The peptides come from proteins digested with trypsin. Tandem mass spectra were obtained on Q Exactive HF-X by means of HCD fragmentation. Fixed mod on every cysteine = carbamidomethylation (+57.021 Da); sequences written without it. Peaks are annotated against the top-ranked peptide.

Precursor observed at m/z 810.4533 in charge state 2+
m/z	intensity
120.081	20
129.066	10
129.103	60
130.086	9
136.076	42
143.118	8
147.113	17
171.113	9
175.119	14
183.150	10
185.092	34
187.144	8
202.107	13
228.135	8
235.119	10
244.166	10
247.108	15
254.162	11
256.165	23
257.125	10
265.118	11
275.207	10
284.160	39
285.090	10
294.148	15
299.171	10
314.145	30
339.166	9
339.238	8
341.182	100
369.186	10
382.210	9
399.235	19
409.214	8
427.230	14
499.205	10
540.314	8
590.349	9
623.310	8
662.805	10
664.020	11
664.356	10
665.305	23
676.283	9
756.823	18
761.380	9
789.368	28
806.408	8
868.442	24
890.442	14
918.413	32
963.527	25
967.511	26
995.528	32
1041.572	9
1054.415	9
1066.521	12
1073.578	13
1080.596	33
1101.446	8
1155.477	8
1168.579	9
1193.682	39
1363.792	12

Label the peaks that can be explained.
y1+ at 147.11 | y2+ at 275.21 | y5+ at 590.35 | y7+ at 868.44 | y8+ at 967.51 | y9+ at 1080.60 | y10+ at 1193.68 | y12+ at 1363.79 | b2+ at 129.07 | b3+ at 257.13 | b4+ at 314.15 | b5+ at 427.23 | b6+ at 540.31 | y1-H2O+ at 129.10 | y1-NH3+ at 130.09 | a5+ at 399.24 | internal QGI at 299.17 | imm. Y at 136.08

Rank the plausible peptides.
GAQGILLVYDVTDKK
Posterior probability: 0.99